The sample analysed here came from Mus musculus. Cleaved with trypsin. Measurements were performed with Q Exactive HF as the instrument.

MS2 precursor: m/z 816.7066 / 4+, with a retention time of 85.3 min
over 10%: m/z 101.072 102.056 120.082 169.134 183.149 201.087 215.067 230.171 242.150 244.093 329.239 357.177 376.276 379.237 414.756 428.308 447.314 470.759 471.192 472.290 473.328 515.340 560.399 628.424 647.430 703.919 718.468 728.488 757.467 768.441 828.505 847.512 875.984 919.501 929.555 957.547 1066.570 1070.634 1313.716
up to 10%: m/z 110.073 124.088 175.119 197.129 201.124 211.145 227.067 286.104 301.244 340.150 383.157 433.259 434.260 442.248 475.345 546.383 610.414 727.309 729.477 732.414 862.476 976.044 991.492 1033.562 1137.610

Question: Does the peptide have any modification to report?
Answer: Yes, report a TMT 6/10/11-plex tag on the N-terminus, a TMT 6/10/11-plex tag on K17 and a TMT 6/10/11-plex tag on K24.

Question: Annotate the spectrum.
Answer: y1 (376.276), y2 (447.314), y3 (560.399), y4 (647.430), y5 (718.468), y6 (847.512), y9++ (703.919), y10++ (768.441), y12++ (875.984), y13++ (919.501), y14++ (976.044), y15++ (1033.562), b1 (329.239), b2 (428.308), b3 (515.340), b4 (628.424), b5 (757.467), b6 (828.505), b7 (957.547), b8 (1070.634), b10 (1313.716), b4-H2O (610.414), a1 (301.244), a5 (729.477), a7 (929.555), int(EA) (201.087), int(SL) (201.124), int(LQ) (242.150), int(QD) (244.093), int(LQD) (357.177), imm Q (101.072), imm E (102.056), whole tag (230.171)

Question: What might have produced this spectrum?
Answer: (+229.16)-VVSLEAELQDISSQESK(+229.16)DEASLAK(+229.16) (firm, 99%)

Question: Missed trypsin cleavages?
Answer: After K17; 1 in total.

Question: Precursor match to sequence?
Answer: The m/z calculates to 816.7011, so the error is +6.7 ppm.

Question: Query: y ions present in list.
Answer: y1, y2, y3, y4, y5, y6, y9, y10, y12, y13, y14 and y15.

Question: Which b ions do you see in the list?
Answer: b1, b2, b3, b4, b5, b6, b7, b8 and b10.